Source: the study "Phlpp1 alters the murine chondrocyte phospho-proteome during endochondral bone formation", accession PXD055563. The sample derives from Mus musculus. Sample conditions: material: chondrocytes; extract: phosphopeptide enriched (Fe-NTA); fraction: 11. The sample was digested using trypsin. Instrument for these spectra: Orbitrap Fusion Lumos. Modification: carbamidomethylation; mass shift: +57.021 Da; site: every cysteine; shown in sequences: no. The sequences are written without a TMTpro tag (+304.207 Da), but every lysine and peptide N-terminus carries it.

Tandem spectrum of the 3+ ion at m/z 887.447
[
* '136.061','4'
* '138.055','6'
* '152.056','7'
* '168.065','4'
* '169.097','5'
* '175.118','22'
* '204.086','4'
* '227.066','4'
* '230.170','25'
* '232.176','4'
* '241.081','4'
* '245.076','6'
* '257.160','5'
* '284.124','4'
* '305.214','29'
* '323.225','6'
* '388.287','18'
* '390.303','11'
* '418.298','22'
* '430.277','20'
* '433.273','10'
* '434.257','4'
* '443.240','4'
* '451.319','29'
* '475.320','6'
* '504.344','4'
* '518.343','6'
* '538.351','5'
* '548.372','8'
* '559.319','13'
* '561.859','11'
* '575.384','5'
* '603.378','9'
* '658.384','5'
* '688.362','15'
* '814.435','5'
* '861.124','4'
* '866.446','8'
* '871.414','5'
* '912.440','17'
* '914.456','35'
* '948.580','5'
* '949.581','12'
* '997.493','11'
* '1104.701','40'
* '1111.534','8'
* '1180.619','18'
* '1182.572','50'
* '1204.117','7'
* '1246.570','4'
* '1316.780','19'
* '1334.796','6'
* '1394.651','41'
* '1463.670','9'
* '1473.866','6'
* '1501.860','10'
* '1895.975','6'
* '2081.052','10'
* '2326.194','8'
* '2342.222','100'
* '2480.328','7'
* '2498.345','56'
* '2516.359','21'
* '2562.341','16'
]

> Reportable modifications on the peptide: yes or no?
Yes. Mods: phosphorylation on S5 and oxidation on M10.

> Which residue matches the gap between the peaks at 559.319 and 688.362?
The gap equals 129.043 and corresponds to glutamate (E), which has a residue mass of 129.043.

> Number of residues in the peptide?
Its length is 18 residues.

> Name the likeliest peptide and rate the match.
LGQKS(+79.97)PDANM(+15.99)PEEEGVVR
Confidence: high

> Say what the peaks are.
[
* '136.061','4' unassigned
* '138.055','6' unassigned
* '152.056','7' unassigned
* '168.065','4' unassigned
* '169.097','5' unassigned
* '175.118','22' y1
* '204.086','4' unassigned
* '227.066','4' unassigned
* '230.170','25' unassigned
* '232.176','4' unassigned
* '241.081','4' unassigned
* '245.076','6' unassigned
* '257.160','5' y2-17
* '284.124','4' internal PDA
* '305.214','29' cleaved tag
* '323.225','6' unassigned
* '388.287','18' unassigned
* '390.303','11' a1
* '418.298','22' b1
* '430.277','20' y4
* '433.273','10' unassigned
* '434.257','4' unassigned
* '443.240','4' unassigned
* '451.319','29' unassigned
* '475.320','6' b2
* '504.344','4' unassigned
* '518.343','6' b4^2
* '538.351','5' unassigned
* '548.372','8' unassigned
* '559.319','13' y5
* '561.859','11' unassigned
* '575.384','5' a3
* '603.378','9' b3
* '658.384','5' unassigned
* '688.362','15' y6
* '814.435','5' unassigned
* '861.124','4' unassigned
* '866.446','8' unassigned
* '871.414','5' unassigned
* '912.440','17' unassigned
* '914.456','35' y8
* '948.580','5' unassigned
* '949.581','12' unassigned
* '997.493','11' y9-64
* '1104.701','40' b5-98
* '1111.534','8' y10-64
* '1180.619','18' unassigned
* '1182.572','50' y11-64
* '1204.117','7' unassigned
* '1246.570','4' y11
* '1316.780','19' b7-98
* '1334.796','6' unassigned
* '1394.651','41' y13-64
* '1463.670','9' unassigned
* '1473.866','6' unassigned
* '1501.860','10' b9-98
* '1895.975','6' unassigned
* '2081.052','10' unassigned
* '2326.194','8' unassigned
* '2342.222','100' unassigned
* '2480.328','7' unassigned
* '2498.345','56' unassigned
* '2516.359','21' unassigned
* '2562.341','16' unassigned
]